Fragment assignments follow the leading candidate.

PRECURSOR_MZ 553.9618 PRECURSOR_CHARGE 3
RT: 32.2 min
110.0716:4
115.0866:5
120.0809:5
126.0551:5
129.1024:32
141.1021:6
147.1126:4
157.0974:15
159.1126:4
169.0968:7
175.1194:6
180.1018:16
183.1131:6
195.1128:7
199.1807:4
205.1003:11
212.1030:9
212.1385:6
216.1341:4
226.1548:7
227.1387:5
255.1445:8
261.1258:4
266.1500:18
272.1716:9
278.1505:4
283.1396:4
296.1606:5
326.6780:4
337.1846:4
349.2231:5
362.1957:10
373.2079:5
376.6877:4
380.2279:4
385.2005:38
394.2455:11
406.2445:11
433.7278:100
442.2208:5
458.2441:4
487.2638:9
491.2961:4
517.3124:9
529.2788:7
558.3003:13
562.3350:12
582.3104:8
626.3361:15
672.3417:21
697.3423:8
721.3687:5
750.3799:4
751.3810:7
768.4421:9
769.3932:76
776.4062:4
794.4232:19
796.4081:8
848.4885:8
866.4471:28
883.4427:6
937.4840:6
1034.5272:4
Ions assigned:
| m/z | ion |
|---|---|
| 141.1021 | PA-CO internal |
| 169.0968 | PA internal |
| 175.1194 | y1 |
| 195.1128 | PP internal |
| 205.1003 | a2 |
| 212.1030 | PN internal |
| 226.1548 | KP internal |
| 255.1445 | y2-NH3 |
| 266.1500 | PPA internal |
| 272.1716 | y2 |
| 278.1505 | b5^2 |
| 283.1396 | PNA internal |
| 337.1846 | PAPA internal |
| 362.1957 | b7^2 |
| 376.6877 | y7-NH3^2 |
| 385.2005 | y7^2 |
| 394.2455 | KPPA internal |
| 433.7278 | y8^2 |
| 458.2441 | b4 |
| 487.2638 | y4 |
| 558.3003 | y5 |
| 626.3361 | b6 |
| 672.3417 | y6 |
| 751.3810 | y7-H2O |
| 769.3932 | y7 |
| 776.4062 | b8-H2O |
| 794.4232 | b8 |
| 866.4471 | y8 |
| 937.4840 | y9 |
| 1034.5272 | y10 |
Putative IDs: {"TMKPPAPAPPNASQPR": "high"}
Elemental formula: C72H118N22O21S; Precursor mass error: +4.4 ppm; Source protein: Cilia- and flagella-associated protein 58 central coiled coil domain-containing protein (CHLRE_13g584400v5, A8HUA7); Residues: 843-858

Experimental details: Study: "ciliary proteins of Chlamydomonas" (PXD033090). Sample: Chlamydomonas reinhardtii. Cilia isolated by pH shock deciliation and sucrose gradient; RIPA lysis, acetone precipitation, reduction/alkylation, trypsin digestion in SDC; nano-LC C18 (EASY-nLC1200) on Q Exactive HF-X, DDA top 20 HCD; label-free quantification. Experimental condition: strain: 21gr (CC-1690, mt+); genotype: wild type; material: cilia. Digestion: trypsin. Fragmented using HCD.